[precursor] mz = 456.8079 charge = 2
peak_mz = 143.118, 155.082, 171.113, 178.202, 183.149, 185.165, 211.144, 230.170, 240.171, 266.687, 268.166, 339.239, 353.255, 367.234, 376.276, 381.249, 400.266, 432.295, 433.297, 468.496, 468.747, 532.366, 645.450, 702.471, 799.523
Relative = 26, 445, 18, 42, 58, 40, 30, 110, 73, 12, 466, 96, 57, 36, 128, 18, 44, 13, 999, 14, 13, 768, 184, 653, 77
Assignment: IPGLVGK[TMT6plex] (0.99)
Modifications: a TMT 6/10/11-plex tag on K7
Elemental formula: C40[13C]4H78N9[15N]O10
Precursor mass error: +0.6 ppm
Intensity explained: 95%
Cleavages seen: 6 of 6
Species: Mus musculus
Observed mass: 911.601 Da
Residues whose order the peaks leave open: none
Ion assignments: 376.276 [y1], 433.297 [y2], 532.366 [y3], 645.450 [y4], 702.471 [y5], 799.523 [y6], 400.266 [y6++], 211.144 [b2], 268.166 [b3], 381.249 [b4], 183.149 [a2], 240.171 [a3], 353.255 [a4], 143.118 [internal GL-CO], 155.082 [internal PG], 171.113 [internal GL], 367.234 [internal PGLV], 230.170 [whole tag]

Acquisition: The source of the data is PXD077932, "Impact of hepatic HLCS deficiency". The sample was prepared from Mus musculus. Sample conditions: run type: fraction series; material: liver; genotype: Hlcs floxed; time: 24 h fasted; tmt mix: eGFP-injected control and iCre-injected Hlcs liver knockout; fraction: 6. The enzyme used for digestion was trypsin. Spectra from Orbitrap Fusion Lumos, fragmentation method HCD.